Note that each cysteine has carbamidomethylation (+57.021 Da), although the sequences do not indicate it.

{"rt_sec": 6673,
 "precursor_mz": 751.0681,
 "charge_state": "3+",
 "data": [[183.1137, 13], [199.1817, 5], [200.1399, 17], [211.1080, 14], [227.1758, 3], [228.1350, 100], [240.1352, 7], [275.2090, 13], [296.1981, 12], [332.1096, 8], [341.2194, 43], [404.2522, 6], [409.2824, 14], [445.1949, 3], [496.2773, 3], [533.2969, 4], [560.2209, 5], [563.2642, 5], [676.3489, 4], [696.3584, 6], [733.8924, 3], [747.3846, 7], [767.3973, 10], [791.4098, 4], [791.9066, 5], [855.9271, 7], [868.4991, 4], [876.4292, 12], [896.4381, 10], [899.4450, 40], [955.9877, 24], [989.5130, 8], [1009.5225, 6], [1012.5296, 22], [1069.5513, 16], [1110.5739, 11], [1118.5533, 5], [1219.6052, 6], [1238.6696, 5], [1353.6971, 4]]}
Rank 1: INLLSEDLDKTLEAYEEKK
Confidence: almost certain
Alternative assignments: -
PTMs: none | Formula: C99H163N23O36 | Mass error: +8.6 ppm | Explained intensity: 79% | Protein match: Tropomyosin (NEMVEDRAFT_v1g109978, A7S9G3) | Protein positions: 50-68 | Order not fixed by the main ion series: none
Ion assignments:
| m/z | ion |
|---|---|
| 199.1817 | LL-CO internal |
| 200.1399 | a2 |
| 211.1080 | b2-NH3 |
| 227.1758 | LL internal |
| 228.1350 | b2 |
| 275.2090 | y2 |
| 332.1096 | SED internal |
| 341.2194 | b3 |
| 404.2522 | y3 |
| 445.1949 | LSED internal |
| 533.2969 | y4 |
| 696.3584 | y5 |
| 733.8924 | y12 2+ |
| 767.3973 | y6 |
| 791.4098 | y13 2+ |
| 791.9066 | y13 2+ isotope |
| 855.9271 | y14 2+ |
| 896.4381 | y7 |
| 899.4450 | y15 2+ |
| 955.9877 | y16 2+ |
| 1009.5225 | y8 |
| 1012.5296 | y17 2+ |
| 1069.5513 | y18 2+ |
| 1110.5739 | y9 |
| 1238.6696 | y10 |
| 1353.6971 | y11 |

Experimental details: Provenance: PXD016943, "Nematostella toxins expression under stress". Taxonomy: Nematostella vectensis. Sample details: material: whole polyps (3 females pooled); strain: North Carolina population; treatment: control (20 °C, normal conditions). The digesting enzyme was trypsin. Tandem mass spectra were obtained on Q Exactive by means of HCD fragmentation.